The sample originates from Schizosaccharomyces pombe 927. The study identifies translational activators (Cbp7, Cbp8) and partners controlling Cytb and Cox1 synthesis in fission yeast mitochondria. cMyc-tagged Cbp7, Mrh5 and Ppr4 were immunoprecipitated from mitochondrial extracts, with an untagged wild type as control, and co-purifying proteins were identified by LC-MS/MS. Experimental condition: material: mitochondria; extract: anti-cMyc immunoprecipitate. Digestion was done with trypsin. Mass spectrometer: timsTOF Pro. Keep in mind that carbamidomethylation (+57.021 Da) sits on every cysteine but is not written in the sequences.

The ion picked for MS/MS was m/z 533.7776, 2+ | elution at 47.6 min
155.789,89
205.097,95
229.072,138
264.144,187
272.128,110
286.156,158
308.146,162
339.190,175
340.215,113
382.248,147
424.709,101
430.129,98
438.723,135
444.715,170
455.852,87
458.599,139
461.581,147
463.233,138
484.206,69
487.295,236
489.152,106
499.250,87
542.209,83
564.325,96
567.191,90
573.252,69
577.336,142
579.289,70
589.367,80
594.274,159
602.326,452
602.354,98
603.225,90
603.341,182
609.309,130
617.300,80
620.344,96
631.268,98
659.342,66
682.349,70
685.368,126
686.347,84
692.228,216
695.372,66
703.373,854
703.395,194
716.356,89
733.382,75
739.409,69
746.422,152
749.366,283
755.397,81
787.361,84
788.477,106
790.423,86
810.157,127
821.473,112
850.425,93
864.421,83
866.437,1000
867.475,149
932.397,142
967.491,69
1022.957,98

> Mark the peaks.
866.44	y7
703.37	y6
602.33	y5
487.30	y4
685.37	y6-H2O
686.35	y6-NH3
967.49	y8

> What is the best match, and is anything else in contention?
VTYTDALQR (0.99)

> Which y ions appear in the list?
y4, y5, y6, y7 and y8.

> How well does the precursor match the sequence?
The mass error is -4.5 ppm, as the calculated m/z is 533.7800.